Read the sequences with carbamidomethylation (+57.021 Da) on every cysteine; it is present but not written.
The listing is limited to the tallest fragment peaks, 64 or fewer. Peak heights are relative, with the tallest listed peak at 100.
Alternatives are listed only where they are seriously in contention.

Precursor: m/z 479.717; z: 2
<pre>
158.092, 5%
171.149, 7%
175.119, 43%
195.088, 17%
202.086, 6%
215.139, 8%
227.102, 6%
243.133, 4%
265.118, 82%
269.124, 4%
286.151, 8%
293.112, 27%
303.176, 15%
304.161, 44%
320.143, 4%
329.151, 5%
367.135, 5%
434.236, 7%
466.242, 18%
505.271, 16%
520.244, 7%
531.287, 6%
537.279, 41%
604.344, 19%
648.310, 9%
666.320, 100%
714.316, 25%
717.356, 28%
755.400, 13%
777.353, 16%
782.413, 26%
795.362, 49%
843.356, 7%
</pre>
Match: YEEAYQR, probability 99%
Chemical formula: C42H59N11O15
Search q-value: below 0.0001
Source protein: Type IV pilus assembly protein PilF (pilF, Q9HXJ2)
Observed mass: 957.419 Da
Annotation:
666.320 y5
265.118 a2
795.362 y6
175.119 y1
537.279 y4
293.112 b2
466.242 y3
777.353 y6-H2O
303.176 y2
648.310 y5-H2O
286.151 y2-NH3
520.244 y4-NH3
158.092 y1-NH3

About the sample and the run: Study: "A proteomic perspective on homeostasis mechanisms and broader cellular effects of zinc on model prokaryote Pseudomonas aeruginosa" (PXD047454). Organism(s): Pseudomonas aeruginosa PAO1. Experimental condition: material: cells; medium: M9 minimal medium; time: 16 h (mid-log phase). Digestion protease: trypsin. Spectrometer: Q Exactive.